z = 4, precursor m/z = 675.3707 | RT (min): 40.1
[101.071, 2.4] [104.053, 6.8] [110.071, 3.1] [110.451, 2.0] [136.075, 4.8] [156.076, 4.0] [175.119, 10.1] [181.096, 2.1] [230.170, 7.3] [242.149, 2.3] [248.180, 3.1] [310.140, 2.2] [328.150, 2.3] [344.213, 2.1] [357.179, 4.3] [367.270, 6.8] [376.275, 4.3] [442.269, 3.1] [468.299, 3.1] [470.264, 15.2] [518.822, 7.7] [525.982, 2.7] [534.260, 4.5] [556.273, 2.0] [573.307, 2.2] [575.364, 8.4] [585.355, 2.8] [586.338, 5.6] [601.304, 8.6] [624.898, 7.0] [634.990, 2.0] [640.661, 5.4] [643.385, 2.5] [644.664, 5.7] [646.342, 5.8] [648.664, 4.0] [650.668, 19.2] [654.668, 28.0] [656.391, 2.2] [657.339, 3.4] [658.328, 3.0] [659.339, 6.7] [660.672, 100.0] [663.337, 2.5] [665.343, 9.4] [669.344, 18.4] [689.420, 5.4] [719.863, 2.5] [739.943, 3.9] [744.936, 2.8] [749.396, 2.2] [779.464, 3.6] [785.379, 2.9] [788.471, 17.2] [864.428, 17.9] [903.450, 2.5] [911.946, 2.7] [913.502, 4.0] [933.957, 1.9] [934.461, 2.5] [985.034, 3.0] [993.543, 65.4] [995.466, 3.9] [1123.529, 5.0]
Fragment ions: 864.428 = b5; 788.471 = y10(2+); 575.364 = y6(2+); 518.822 = y5(2+); 230.170 = intact tag; 624.898 = y7(2+); 104.053 = immonium M; 367.270 = y2(2+); 586.338 = b3; 689.420 = y8(2+); 1123.529 = b7; 136.075 = immonium Y; 376.275 = y1; 739.943 = y9(2+); 995.466 = b6; 779.464 = y10-H2O(2+); 468.299 = y4(2+); 525.982 = y10(3+); 101.071 = immonium Q; 328.150 = int. PTE; 310.140 = int. PTE-H2O; 749.396 = b4
Proposed peptides:
1) [+229.1629]-IQDYDMQPTEVLTSDK[+229.1629]K[+229.1629] | 99%
Mods: a TMT 6/10/11-plex tag on the N-terminus, a TMT 6/10/11-plex tag on K16 and a TMT 6/10/11-plex tag on K17
Calculated monoisotopic mass: 2697.4504 Da
Precursor error: +1.2 ppm
Backbone bonds with an ion: 13 of 16
Organism: Oceanidesulfovibrio marinus

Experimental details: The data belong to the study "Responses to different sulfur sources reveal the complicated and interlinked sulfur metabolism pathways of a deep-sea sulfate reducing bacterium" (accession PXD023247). The sample analysed here came from Oceanidesulfovibrio marinus. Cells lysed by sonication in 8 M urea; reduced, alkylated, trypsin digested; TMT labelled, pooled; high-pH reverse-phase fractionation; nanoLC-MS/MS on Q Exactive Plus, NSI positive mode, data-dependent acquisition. Sample details: run type: fraction series; strain: CS1; material: cells. Proteins were proteolysed with trypsin. Data were collected with HCD fragmentation on Q Exactive Plus.